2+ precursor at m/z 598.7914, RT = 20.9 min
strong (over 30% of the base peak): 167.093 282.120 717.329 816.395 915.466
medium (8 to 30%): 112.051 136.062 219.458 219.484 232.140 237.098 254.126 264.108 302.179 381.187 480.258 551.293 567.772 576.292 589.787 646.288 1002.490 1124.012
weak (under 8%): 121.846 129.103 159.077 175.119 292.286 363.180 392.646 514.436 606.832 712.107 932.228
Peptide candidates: {"H(cam)SVVAGGGGGEGR": "leaning", "(cam)-HSVVAGGGGGEGR": "doubtful"}
Taxon: Homo sapiens | Measured neutral mass: 1195.568 Da
Labelled peaks (first sequence):
* 167.09 = a1
* 915.47 = y11
* 816.40 = y10
* 282.12 = b2
* 717.33 = y9
* 1002.49 = y12
* 646.29 = y8
* 589.79 = parent-H2O(2+)
* 254.13 = a2
* 480.26 = b4
* 381.19 = b3
* 232.14 = y2
* 264.11 = b2-H2O
* 551.29 = b5
* 363.18 = b3-H2O
* 175.12 = y1

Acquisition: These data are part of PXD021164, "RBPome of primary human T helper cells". The analysed material came from Homo sapiens. Recorded for this sample: material: CD4+ T helper cells (TH0 culture); treatment: UV crosslinking; extract: oligo-dT RNA interactome capture eluate, RNase treated. The protein sample was treated with trypsin for digestion. Fragment spectra were generated by HCD and measured on Q Exactive HF.